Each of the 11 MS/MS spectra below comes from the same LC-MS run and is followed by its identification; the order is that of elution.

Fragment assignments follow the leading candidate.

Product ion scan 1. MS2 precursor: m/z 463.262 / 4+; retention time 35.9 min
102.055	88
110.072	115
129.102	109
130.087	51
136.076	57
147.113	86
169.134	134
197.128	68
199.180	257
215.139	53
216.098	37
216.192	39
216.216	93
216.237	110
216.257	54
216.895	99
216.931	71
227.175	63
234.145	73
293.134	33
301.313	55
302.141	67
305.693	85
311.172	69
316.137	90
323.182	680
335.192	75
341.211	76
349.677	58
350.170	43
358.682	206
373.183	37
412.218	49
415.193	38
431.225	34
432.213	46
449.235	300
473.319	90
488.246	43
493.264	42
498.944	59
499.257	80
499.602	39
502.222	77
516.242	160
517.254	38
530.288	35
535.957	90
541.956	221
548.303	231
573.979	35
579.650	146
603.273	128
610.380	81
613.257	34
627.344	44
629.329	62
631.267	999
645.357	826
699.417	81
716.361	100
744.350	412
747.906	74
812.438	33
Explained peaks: {"102.055": "imm. E", "110.072": "imm. H", "129.102": "y1-H2O", "130.087": "y1-NH3", "147.113": "y1", "199.180": "a2", "227.175": "b2", "305.693": "y5²⁺", "341.211": "y6²⁺", "473.319": "y4", "498.944": "y13³⁺", "541.956": "y14³⁺", "579.650": "y15³⁺", "610.380": "y5", "747.906": "y13²⁺", "812.438": "y14²⁺"}
Interpretation: LLETERQLGEAHGRLK - 0.90
Explained intensity: 21%; Source protein: Early endosome antigen 1 (Eea1, Q8BL66); Observed mass: 1849.019 Da

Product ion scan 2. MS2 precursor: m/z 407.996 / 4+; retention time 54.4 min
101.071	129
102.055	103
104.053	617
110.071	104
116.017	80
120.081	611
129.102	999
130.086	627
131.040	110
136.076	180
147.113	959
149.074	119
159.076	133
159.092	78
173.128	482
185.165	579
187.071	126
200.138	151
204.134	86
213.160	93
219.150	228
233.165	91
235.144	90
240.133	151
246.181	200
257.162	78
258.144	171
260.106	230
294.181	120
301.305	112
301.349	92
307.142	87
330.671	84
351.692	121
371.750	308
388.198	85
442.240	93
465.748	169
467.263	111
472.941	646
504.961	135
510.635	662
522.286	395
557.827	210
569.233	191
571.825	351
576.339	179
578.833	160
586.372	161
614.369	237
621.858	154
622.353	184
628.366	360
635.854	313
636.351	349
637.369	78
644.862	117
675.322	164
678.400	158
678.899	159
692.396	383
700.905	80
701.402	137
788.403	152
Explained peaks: {"101.071": "imm. Q", "102.055": "imm. E", "120.081": "imm. F", "129.102": "y1-H2O", "130.086": "y1-NH3", "147.113": "y1", "185.165": "a2", "213.160": "b2", "257.162": "y2-H2O", "258.144": "y2-NH3", "371.750": "y6²⁺", "442.240": "int(GEVR)", "472.941": "y13³⁺", "510.635": "y14³⁺", "571.825": "b11²⁺", "628.366": "b12²⁺"}
Interpretation: VIGRGAFGEVRLVQK - 0.99
Explained intensity: 45%; Observed mass: 1627.955 Da

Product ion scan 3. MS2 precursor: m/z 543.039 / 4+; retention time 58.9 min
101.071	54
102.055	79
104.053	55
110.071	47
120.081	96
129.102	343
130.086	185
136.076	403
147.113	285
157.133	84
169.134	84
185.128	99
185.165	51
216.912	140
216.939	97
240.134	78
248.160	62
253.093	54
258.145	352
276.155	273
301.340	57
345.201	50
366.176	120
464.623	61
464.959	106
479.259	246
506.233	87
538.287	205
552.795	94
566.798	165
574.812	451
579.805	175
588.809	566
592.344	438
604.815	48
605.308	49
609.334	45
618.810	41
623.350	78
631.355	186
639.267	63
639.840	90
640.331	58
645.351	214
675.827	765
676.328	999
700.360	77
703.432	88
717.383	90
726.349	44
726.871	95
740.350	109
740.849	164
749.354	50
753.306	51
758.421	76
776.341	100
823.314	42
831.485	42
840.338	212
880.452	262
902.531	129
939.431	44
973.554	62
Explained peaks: {"101.071": "imm. Q", "129.102": "y1-H2O", "130.086": "y1-NH3", "136.076": "imm. Y", "147.113": "y1", "248.160": "y2", "506.233": "b4", "538.287": "b9²⁺", "579.805": "b10-H2O²⁺", "588.809": "b10²⁺", "604.815": "y10²⁺", "605.308": "b5", "645.351": "b11²⁺", "700.360": "y6-NH3", "717.383": "y6", "880.452": "y7"}
Interpretation: RDAYVSRLNTIYQNNLTK - 0.99
Explained intensity: 31%; Source protein: Glutathione reductase, mitochondrial (Gsr, P47791); Observed mass: 2168.127 Da

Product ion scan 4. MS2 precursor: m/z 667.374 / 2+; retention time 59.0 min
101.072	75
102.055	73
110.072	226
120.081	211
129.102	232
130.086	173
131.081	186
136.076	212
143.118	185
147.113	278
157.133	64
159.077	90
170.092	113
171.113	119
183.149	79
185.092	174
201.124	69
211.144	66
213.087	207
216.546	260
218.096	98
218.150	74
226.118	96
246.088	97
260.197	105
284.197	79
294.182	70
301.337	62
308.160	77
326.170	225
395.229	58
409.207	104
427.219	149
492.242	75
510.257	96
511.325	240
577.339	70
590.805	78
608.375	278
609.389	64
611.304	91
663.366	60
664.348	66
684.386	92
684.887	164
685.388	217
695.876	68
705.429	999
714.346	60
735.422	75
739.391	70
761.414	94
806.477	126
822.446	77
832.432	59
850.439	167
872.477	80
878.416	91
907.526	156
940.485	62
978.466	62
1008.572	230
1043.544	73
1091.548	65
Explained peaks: {"129.102": "y1-H2O", "130.086": "y1-NH3", "143.118": "int(VA-CO)", "147.113": "y1", "171.113": "int(VA)", "183.149": "int(PL-CO)", "185.092": "a2", "201.124": "y2-NH3", "211.144": "int(PL)", "213.087": "b2", "218.150": "y2", "294.182": "int(PPV)", "308.160": "b3-H2O", "326.170": "b3", "395.229": "y8-NH3²⁺", "409.207": "b4-H2O", "427.219": "b4", "510.257": "b5-H2O", "511.325": "y5", "608.375": "y6", "611.304": "b6-H2O", "705.429": "y7", "806.477": "y8", "907.526": "y9", "1008.572": "y10"}
Interpretation: DPLTTTPPPPVAK - 0.99
Explained intensity: 53%; Source protein: Arf-GAP with SH3 domain, ANK repeat and PH domain-containing protein 2 (Asap2, Q7SIG6); Observed mass: 1332.733 Da

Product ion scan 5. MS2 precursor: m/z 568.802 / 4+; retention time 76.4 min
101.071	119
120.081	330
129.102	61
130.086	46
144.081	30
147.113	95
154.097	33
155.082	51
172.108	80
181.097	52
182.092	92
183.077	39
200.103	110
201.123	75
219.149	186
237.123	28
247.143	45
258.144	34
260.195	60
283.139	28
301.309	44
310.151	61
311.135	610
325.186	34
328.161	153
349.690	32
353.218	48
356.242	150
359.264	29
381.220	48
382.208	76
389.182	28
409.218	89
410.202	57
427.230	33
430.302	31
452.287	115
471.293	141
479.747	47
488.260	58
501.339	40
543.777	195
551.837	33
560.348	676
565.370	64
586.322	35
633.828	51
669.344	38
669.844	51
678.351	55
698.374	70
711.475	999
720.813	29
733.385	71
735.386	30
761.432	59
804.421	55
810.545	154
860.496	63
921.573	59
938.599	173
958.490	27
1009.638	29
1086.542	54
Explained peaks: {"101.071": "imm. Q", "120.081": "imm. F", "129.102": "y1-H2O", "130.086": "y1-NH3", "147.113": "y1", "201.123": "b2", "258.144": "y2-NH3", "325.186": "int(PVQ)", "349.690": "b6²⁺", "389.182": "int(PYQ)", "471.293": "y4", "479.747": "b8²⁺", "543.777": "b9²⁺", "586.322": "y5", "633.828": "b11-H2O²⁺", "669.344": "b12-H2O²⁺", "669.844": "b12-H2O²⁺ M+1", "678.351": "b12²⁺", "698.374": "b6", "733.385": "y6", "804.421": "y7", "958.490": "b8", "1086.542": "b9"}
Interpretation: TVRHGFPYQPTALAFDPVQK - 0.99
Explained intensity: 26%; Source protein: Syntaxin-binding protein 5-like (Stxbp5l, Q5DQR4); Observed mass: 2271.179 Da

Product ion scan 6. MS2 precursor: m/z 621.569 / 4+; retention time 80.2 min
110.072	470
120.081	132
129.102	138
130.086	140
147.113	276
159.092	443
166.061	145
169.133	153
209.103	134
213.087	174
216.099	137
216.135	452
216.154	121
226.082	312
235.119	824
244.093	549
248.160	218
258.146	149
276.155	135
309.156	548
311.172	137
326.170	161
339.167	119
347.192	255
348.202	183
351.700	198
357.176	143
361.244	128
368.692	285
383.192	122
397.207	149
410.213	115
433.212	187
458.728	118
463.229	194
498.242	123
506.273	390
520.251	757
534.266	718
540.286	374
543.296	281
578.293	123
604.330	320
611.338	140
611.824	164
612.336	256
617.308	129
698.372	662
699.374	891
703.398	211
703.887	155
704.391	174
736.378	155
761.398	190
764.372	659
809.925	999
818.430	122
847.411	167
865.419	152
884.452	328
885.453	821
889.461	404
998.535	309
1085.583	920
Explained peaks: {"110.072": "imm. H", "120.081": "imm. F", "129.102": "y1-H2O", "130.086": "y1-NH3", "147.113": "y1", "235.119": "b2", "258.146": "y2-H2O", "276.155": "y2", "326.170": "int(PDL)", "347.192": "y3", "348.202": "b3", "383.192": "int(PVAD)", "397.207": "int(PDLA)", "534.266": "int(PDLAH)", "540.286": "y16³⁺", "543.296": "y11²⁺", "604.330": "y6", "611.824": "y12²⁺", "703.398": "y7", "703.887": "y14²⁺", "704.391": "y14²⁺ M+1", "736.378": "b22³⁺", "761.398": "y15²⁺", "809.925": "y16²⁺", "818.430": "y8", "847.411": "b8-NH3", "889.461": "y9", "1085.583": "y11"}
Interpretation: PHINGPFTPDLAHPVADVGTVAEK as its M+1 isotope - 0.90
Explained intensity: 44%; Observed mass: 2482.247 Da (M+1 peak)

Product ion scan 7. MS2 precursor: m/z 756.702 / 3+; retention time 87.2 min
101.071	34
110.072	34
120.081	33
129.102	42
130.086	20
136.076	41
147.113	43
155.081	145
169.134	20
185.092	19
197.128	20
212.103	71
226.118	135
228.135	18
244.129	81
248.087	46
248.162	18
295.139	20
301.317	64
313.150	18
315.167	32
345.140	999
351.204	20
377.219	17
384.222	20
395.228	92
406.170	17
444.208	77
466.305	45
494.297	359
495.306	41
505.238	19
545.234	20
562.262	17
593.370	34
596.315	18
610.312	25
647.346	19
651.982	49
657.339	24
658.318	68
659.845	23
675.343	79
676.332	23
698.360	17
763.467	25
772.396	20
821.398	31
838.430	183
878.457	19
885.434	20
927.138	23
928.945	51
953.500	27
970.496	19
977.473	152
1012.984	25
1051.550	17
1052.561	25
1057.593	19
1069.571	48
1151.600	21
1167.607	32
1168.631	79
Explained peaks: {"101.071": "imm. Q", "120.081": "imm. F", "129.102": "y1-H2O", "130.086": "y1-NH3", "147.113": "y1", "226.118": "b3-H2O", "244.129": "b3", "248.162": "y2", "295.139": "int(PSQ-H2O)", "313.150": "int(PSQ)", "315.167": "b4", "351.204": "y6-H2O²⁺", "377.219": "y3-H2O", "395.228": "y3", "698.360": "y12²⁺", "821.398": "y14²⁺", "885.434": "y15²⁺", "928.945": "y16²⁺", "977.473": "y17²⁺", "1012.984": "y18²⁺", "1167.607": "y10"}
Interpretation: GSVAPSQMDEVDVFSRAPFTK - 0.99
Explained intensity: 24%; Observed mass: 2267.084 Da

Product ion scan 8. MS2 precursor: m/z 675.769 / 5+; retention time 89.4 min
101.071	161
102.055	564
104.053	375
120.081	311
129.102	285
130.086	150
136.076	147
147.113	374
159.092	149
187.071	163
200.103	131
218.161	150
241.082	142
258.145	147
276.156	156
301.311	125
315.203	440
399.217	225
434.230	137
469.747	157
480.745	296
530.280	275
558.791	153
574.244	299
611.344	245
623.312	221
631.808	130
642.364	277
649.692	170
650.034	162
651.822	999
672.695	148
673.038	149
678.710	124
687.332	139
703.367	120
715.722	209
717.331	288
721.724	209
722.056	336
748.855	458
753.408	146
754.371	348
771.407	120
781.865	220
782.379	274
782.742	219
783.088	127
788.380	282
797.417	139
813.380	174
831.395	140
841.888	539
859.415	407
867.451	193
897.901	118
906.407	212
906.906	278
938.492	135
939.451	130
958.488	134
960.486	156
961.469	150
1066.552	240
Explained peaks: {"101.071": "imm. Q", "102.055": "imm. E", "104.053": "imm. M", "129.102": "y1-H2O", "130.086": "y1-NH3", "147.113": "y1", "315.203": "y3", "611.344": "b17³⁺", "642.364": "y6", "649.692": "b18³⁺", "678.710": "b19³⁺", "721.724": "b20³⁺", "722.056": "y20³⁺", "753.408": "y7-H2O", "754.371": "y7-NH3", "771.407": "y7"}
Interpretation: GRLIQLSRDATGHVLLTDSELSLQEPMVPAK - 0.90
Explained intensity: 29%; Source protein: Liprin-alpha 4 (Ppfia4, B8QI36); Observed mass: 3373.809 Da

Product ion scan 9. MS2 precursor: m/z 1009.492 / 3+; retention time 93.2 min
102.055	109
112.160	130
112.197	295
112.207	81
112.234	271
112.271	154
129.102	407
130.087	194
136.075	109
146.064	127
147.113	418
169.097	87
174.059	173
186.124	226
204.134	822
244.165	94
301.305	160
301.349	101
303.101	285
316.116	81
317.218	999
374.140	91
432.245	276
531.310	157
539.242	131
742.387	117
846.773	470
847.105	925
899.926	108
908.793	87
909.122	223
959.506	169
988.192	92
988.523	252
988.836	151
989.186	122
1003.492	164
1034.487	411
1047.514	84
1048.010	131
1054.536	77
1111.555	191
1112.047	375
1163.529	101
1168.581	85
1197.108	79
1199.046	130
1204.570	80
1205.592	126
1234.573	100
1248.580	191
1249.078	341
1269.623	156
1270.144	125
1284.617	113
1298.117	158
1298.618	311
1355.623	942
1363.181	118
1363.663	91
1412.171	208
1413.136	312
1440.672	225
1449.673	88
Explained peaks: {"102.055": "imm. E", "129.102": "y1-H2O", "130.087": "y1-NH3", "146.064": "a1", "147.113": "y1", "174.059": "b1", "186.124": "y2-H2O", "204.134": "y2", "303.101": "b2", "316.116": "int(EAD)", "317.218": "y3", "374.140": "b3", "432.245": "y4", "531.310": "y5", "899.926": "b16²⁺", "908.793": "y26³⁺", "909.122": "y26³⁺ M+1", "959.506": "y9", "1003.492": "parent-H2O³⁺", "1034.487": "b19²⁺", "1163.529": "b21²⁺", "1197.108": "y22-NH3²⁺", "1199.046": "b22²⁺", "1248.580": "b23²⁺", "1249.078": "b23²⁺ M+1", "1298.117": "b24²⁺", "1298.618": "b24²⁺ M+1", "1355.623": "b25²⁺", "1412.171": "b26²⁺", "1440.672": "b27²⁺"}
Interpretation: (+42.01)-MEADGAGEQMRPLLTRGPDEEAVVDLGK - 0.90
Explained intensity: 58%; Source protein: Sodium bicarbonate cotransporter 3 (Slc4a7, Q8BTY2); Observed mass: 3025.454 Da

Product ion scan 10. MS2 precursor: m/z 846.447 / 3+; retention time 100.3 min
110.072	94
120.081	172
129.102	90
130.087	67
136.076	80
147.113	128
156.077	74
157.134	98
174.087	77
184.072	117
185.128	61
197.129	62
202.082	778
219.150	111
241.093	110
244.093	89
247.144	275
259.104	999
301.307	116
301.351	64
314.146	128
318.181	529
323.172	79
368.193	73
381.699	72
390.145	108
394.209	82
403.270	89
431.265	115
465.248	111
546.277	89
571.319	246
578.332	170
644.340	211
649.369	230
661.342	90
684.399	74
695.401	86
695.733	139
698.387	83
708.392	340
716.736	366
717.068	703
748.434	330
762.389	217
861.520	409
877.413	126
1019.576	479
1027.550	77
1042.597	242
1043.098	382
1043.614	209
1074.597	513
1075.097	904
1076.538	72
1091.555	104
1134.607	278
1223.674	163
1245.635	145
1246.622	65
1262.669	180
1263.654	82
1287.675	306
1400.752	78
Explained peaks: {"129.102": "y1-H2O", "130.087": "y1-NH3", "147.113": "y1", "174.087": "a2", "184.072": "b2-H2O", "202.082": "b2", "241.093": "b3-H2O", "259.104": "b3", "323.172": "int(PPGA)", "368.193": "int(PGAAA)", "381.699": "y6²⁺", "390.145": "b4", "394.209": "int(PPGAA)", "465.248": "int(PPGAAA)", "546.277": "y9²⁺", "644.340": "y11²⁺", "661.342": "y5", "762.389": "y6", "877.413": "y7", "1027.550": "y9-CH4SO", "1042.597": "y21-CH4SO²⁺", "1043.098": "y21-CH4SO²⁺ M+1", "1074.597": "y21²⁺", "1075.097": "y21²⁺ M+1", "1091.555": "y9", "1223.674": "y11-CH4SO", "1287.675": "y11", "1400.752": "y12"}
Interpretation: NSGMPPGAAAIAVLPVTLDTPM(+15.99)NRK - 0.90
Explained intensity: 48%; Source protein: Dihydropteridine reductase (Qdpr, Q8BVI4); Observed mass: 2536.319 Da
Looks chimeric with: VFAIQDPTLPLTSYK/2 at m/z 846.97, with b2 247.144, b3 318.181, b4 431.265, y6 708.392, y9 1019.576, y10 1134.607, y11 1262.669

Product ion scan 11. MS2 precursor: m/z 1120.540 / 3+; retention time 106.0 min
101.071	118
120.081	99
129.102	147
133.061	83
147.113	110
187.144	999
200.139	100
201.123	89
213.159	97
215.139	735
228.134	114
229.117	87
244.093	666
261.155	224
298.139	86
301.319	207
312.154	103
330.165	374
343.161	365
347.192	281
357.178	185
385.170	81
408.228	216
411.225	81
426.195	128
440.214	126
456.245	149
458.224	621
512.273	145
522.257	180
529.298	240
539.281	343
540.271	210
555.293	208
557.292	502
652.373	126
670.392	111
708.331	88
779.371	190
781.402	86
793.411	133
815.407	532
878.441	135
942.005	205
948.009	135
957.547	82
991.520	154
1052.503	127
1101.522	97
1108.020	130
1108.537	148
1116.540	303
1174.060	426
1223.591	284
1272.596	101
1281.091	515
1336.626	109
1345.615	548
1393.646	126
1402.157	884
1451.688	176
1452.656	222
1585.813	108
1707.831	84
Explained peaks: {"101.071": "imm. Q", "120.081": "imm. F", "129.102": "y1-H2O", "147.113": "y1", "187.144": "a2", "200.139": "int(QV-CO)", "201.123": "int(LS)", "213.159": "int(VL)", "215.139": "b2", "228.134": "int(QV)", "229.117": "int(LD)", "244.093": "int(DQ)", "261.155": "y2", "312.154": "b3-H2O", "330.165": "b3", "343.161": "int(DQV)", "357.178": "int(LDQ)", "408.228": "y3", "440.214": "b4-H2O", "456.245": "int(LDQV)", "458.224": "b4", "529.298": "a5", "539.281": "b5-H2O", "540.271": "b5-NH3", "555.293": "y4", "557.292": "b5", "652.373": "b6-H2O", "781.402": "b7-H2O", "793.411": "y13²⁺", "815.407": "y6", "1052.503": "y18²⁺", "1101.522": "y9", "1108.020": "y19-NH3²⁺", "1116.540": "y19²⁺", "1174.060": "y20²⁺", "1223.591": "y21²⁺", "1272.596": "y22-NH3²⁺", "1281.091": "y22²⁺", "1336.626": "y23-H2O²⁺", "1345.615": "y23²⁺", "1393.646": "y24-NH3²⁺", "1402.157": "y24²⁺", "1451.688": "y25²⁺", "1585.813": "y13"}
Interpretation: TLDQVLEDVDQCCQALSQRLGTQPYFFNK - 0.99
Explained intensity: 81%; Source protein: Metaxin-2 (Mtx2, O88441); Observed mass: 3358.598 Da

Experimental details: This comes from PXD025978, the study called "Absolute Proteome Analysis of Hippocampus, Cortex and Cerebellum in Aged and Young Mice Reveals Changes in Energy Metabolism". Source species: Mus musculus. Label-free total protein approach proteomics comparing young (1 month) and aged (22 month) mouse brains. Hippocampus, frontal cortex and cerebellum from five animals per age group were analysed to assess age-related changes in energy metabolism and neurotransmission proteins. Conditions of this sample: strain: C57BL/10J; extract: SDS lysate, MED FASP LysC and trypsin digest. The digesting enzyme was trypsin. These are HCD spectra acquired on Q Exactive HF.